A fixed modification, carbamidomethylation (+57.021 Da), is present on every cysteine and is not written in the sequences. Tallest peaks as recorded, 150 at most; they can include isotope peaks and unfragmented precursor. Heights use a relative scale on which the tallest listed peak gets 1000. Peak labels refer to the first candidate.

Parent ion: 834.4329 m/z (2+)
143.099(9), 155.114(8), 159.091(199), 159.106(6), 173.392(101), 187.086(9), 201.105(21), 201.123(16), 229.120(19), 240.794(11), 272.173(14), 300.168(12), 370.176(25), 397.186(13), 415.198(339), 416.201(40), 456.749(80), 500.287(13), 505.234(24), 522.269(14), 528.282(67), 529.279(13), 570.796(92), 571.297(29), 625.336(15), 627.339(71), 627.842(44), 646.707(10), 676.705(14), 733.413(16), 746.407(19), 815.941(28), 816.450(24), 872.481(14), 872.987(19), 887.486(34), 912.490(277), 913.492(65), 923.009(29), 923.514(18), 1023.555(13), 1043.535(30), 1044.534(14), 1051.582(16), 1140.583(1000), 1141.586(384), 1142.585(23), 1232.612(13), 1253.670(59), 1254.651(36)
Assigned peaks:
y9	912.490
y9 2+	456.749
y10	1043.535
y10 2+	522.269
y11	1140.583
y11 2+	570.796
y12	1253.670
y12 2+	627.339
b2	229.120
b3	415.198
b4	528.282
b5	625.336
b3-H2O	397.186
a2	201.123
a4	500.287
immonium W	159.091
b3 iso1	416.201
y11 2+ iso1	571.297
y12 2+ iso1	627.842
y9 iso1	913.492
y10 iso1	1044.534
y11 iso1	1141.586
y11 iso2	1142.585
Match: DLWLPMPGGNGLELR, high
Mass error: +0.7 ppm
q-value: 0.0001
From protein: Putative transcriptional regulator YvhJ (yvhJ, A0A0D8FXJ1)

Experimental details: organism=Ferrimicrobium acidiphilum DSM 19497. Sample conditions: run type: fraction series; strain: DSM 19497; material: cells; fraction: basic reverse phase fraction 02. Proteins were proteolysed with trypsin. MS2 spectra: HCD, acquired on Orbitrap Fusion.